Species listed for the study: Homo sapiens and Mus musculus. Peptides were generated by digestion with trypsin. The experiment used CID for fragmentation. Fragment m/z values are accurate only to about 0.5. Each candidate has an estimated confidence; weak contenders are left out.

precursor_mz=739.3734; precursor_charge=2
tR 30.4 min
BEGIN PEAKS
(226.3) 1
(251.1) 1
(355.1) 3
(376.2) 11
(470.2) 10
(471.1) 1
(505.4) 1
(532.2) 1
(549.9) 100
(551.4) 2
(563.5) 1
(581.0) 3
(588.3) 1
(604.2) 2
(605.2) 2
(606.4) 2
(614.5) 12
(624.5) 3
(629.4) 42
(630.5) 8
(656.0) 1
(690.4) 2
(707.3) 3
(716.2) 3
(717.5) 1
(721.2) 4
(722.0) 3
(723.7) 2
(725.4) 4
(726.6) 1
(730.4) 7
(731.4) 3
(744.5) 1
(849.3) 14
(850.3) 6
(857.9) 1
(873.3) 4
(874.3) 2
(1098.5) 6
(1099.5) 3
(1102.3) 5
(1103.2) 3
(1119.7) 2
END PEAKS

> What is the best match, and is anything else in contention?
SYEPQEDPGVK[+229.1629], probability 99%

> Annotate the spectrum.
b2: 251.1
y1: 376.2
y8 2+: 549.9
b5: 605.2
y9 2+: 614.5
y4: 629.4
y4 iso1: 630.5
b6-H2O: 716.2
precursor-H2O 2+: 730.4
b7: 849.3
b7 iso1: 850.3
y6: 873.3
y6 iso1: 874.3
y8: 1098.5
y8 iso1: 1099.5
b10: 1102.3
b10 iso1: 1103.2